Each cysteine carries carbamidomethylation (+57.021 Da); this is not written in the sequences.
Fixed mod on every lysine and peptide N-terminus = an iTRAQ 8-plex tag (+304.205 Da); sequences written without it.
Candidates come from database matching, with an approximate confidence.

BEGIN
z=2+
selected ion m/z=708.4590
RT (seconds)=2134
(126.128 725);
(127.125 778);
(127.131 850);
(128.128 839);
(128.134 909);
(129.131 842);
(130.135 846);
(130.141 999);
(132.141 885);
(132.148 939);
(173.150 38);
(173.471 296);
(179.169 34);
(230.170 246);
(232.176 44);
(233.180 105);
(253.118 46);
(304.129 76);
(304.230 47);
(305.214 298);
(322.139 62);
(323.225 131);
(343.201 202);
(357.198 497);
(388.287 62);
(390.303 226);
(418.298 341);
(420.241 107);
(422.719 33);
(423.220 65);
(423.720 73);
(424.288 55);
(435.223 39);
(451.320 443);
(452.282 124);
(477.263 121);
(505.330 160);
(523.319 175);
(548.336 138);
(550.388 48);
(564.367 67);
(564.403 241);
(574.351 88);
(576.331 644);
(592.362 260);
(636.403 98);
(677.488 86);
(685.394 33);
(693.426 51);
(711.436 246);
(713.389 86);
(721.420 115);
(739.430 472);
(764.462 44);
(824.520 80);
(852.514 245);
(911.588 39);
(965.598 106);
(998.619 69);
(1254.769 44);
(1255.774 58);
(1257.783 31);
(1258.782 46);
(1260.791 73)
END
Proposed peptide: LSSFILK
P(correct): 0.75
Could also be: LSSFLIK - 0.25
The sequence fits with Ile and with Leu.
Neutral mass: 1414.903 Da
Assignments, taking the likeliest candidate: 305.214 [cleaved tag] | 390.303 [a_1] | 418.298 [b_1] | 451.320 [y_1] | 505.330 [b_2] | 564.367 [a_3] | 564.403 [y_2] | 574.351 [b_3-H2O] | 592.362 [b_3] | 677.488 [y_3] | 711.436 [a_4] | 721.420 [b_4-H2O] | 739.430 [b_4] | 824.520 [a_5] | 852.514 [b_5] | 911.588 [y_5] | 965.598 [b_6] | 998.619 [y_6]

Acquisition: Material from Saccharomyces cerevisiae was analysed. The proteins were cleaved with trypsin. Fragmentation by HCD.